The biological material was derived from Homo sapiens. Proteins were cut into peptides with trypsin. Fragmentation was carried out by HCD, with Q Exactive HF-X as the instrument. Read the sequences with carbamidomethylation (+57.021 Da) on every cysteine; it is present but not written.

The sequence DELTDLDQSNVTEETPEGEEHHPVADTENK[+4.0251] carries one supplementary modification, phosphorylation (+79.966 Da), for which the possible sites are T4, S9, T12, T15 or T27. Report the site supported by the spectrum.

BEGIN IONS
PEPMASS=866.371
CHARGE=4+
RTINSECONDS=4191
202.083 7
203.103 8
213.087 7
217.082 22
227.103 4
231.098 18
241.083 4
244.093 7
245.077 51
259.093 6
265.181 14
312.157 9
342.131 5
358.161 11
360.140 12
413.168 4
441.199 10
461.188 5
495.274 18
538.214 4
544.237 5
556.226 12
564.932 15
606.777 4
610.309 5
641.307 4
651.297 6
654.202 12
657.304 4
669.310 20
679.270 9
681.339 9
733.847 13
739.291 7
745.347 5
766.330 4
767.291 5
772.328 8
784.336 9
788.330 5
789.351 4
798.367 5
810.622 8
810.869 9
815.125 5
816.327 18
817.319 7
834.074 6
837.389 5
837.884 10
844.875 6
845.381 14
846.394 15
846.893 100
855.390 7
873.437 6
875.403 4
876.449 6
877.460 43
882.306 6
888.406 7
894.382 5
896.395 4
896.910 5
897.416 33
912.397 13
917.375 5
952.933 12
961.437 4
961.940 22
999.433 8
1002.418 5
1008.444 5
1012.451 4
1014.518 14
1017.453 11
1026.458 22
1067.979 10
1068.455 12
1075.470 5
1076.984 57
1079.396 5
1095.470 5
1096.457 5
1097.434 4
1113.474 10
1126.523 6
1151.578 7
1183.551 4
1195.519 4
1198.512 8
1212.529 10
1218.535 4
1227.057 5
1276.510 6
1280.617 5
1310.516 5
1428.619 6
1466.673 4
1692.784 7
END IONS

Site assignment: T4 (DELT[+79.9663]DLDQSNVTEETPEGEEHHPVADTENK[+4.0251]). T4 accounts for b5 at 654.202, b6 at 767.291 and b7 at 882.306, which S9 cannot do. It is T4, and not T12, that fits b5 at 654.202, b7 at 882.306 and y19^2 at 1076.984. Localization to T4 is in line with y16^2 at 897.416, y18^2 at 1026.458 and y19^2 at 1076.984; localization to T15 is not.

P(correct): 99%
Peak labels: internal-SN at 202.083, internal-TE-CO at 203.103, internal-TE-H2O at 213.087, a2 at 217.082, internal-PE at 227.103, internal-TE at 231.098, internal-EE-H2O at 241.083, internal-DQ at 244.093, b2 at 245.077, internal-EE at 259.093, y2 at 265.181, internal-TEE-H2O at 342.131, b3 at 358.161, internal-TEE at 360.140, internal-PEGE at 413.168, b4-H3PO4 at 441.199, internal-TEET at 461.188, y4 at 495.274, b5-H3PO4 at 556.226, y15^3 at 564.932, b5 at 654.202, b6-H3PO4 at 669.310, internal-PEGEEH at 679.270, y6 at 681.339, y13^2 at 733.847, a6 at 739.291, b6 at 767.291, b7-H3PO4 at 784.336, y14^2 at 798.367, y15-H2O^2 at 837.884, y15^2 at 846.893, y8 at 877.460, b7 at 882.306, y16-H2O^2 at 888.406, y16^2 at 897.416, b8-H3PO4 at 912.397, y17-H2O^2 at 952.933, y17^2 at 961.940, b9-H3PO4 at 999.433, y9 at 1014.518, y18-H2O^2 at 1017.453, y18^2 at 1026.458, y19-H2O^2 at 1067.979, y19^2 at 1076.984, b9-H2O at 1079.396, b10-H3PO4 at 1113.474, y20^2 at 1126.523, y10 at 1151.578, y21^2 at 1183.551, b11-H3PO4 at 1212.529, y22-NH3^2 at 1218.535, y22^2 at 1227.057, y11 at 1280.617, b11 at 1310.516, y13 at 1466.673, y15 at 1692.784